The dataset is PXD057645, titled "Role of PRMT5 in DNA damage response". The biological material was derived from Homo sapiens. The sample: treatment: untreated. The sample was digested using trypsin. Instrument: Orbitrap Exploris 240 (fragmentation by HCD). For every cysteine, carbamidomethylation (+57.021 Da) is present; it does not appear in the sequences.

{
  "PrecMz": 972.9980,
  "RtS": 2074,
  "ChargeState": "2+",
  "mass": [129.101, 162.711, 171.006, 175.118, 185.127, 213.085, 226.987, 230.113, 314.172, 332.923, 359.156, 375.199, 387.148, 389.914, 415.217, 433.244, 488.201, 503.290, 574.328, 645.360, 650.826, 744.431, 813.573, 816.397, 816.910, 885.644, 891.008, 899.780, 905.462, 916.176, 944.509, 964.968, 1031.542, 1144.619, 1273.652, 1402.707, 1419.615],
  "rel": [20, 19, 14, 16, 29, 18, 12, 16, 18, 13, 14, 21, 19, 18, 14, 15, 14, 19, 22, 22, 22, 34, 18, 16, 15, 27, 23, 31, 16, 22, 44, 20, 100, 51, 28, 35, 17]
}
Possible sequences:
1. LAETQEEISAEVAAKAER [very high, 99%]
Modified residues: none
Monoisotopic mass: 1943.9800 Da
Intensity explained: 59%
Bonds covered: 14 of 17
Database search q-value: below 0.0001
Protein match: Putative RNA-binding protein Luc7-like 2 (LUC7L2, Q9Y383)
Species: Homo sapiens
Precursor neutral mass: 1943.981 Da
Residues whose order the peaks leave open: L1-A2, A10-E11, A16-E17
Identified fragments: 1031.542 y10, 1144.619 y11, 944.509 y9, 1402.707 y13, 744.431 y7, 185.127 b2, 1273.652 y12, 574.328 y5, 645.360 y6, 375.199 y3, 503.290 y4, 387.148 int QEE, 314.172 b3, 816.397 y15++, 175.118 y1, 230.113 int TQ, 415.217 b4, 359.156 int ETQ